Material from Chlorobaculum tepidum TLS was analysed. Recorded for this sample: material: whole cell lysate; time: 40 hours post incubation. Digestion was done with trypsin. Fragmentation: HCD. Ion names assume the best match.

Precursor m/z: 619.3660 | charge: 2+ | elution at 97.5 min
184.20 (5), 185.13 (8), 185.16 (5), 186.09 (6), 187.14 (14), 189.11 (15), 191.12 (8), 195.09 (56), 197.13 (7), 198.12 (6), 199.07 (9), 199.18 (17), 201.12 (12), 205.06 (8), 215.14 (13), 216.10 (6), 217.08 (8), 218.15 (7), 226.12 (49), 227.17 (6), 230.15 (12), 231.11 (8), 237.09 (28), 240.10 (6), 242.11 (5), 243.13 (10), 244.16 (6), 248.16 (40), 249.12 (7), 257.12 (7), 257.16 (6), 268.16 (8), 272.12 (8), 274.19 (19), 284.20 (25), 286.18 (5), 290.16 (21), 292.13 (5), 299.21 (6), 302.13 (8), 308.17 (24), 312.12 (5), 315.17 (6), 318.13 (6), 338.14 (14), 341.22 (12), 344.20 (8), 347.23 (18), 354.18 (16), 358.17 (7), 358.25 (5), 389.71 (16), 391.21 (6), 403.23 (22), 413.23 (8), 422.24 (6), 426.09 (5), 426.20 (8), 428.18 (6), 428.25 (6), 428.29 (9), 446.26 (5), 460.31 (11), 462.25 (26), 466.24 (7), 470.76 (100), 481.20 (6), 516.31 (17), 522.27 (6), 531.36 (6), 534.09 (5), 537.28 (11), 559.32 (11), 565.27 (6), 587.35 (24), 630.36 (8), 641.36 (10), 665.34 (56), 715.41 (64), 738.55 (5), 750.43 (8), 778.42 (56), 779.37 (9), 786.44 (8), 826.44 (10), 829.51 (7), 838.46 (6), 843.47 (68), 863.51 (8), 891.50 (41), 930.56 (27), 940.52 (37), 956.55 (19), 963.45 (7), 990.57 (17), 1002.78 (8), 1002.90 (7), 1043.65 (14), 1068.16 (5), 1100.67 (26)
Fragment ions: 195.09: b(2), 230.15: y(2)-H2O, 248.16: y(2), 257.12: internal-GAQ, 290.16: b(3)-H2O, 308.17: b(3), 347.23: y(3), 358.17: internal-TGAQ, 389.71: b(8)++, 391.21: b(4)-H2O, 446.26: b(9)++, 460.31: y(4), 466.24: b(5), 537.28: b(6), 665.34: b(7), 750.43: a(8), 778.42: b(8), 829.51: y(8), 863.51: a(9), 891.50: b(9), 930.56: y(9), 990.57: b(10), 1043.65: y(10), 1100.67: y(11)
Proposed sequence: HGITGAQLLVTK - high, 99%
Monoisotopic mass: 1236.7190 Da | Error: -1.3 ppm | Intensity explained: 34% | Cleavages seen: 10 of 11 | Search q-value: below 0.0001 | Protein match: Glutamate 5-kinase (proB, Q8KCG4) | Position in protein: 98-109 | Measured neutral mass: 1236.717 Da | Order not shown by the fragments: T11-K12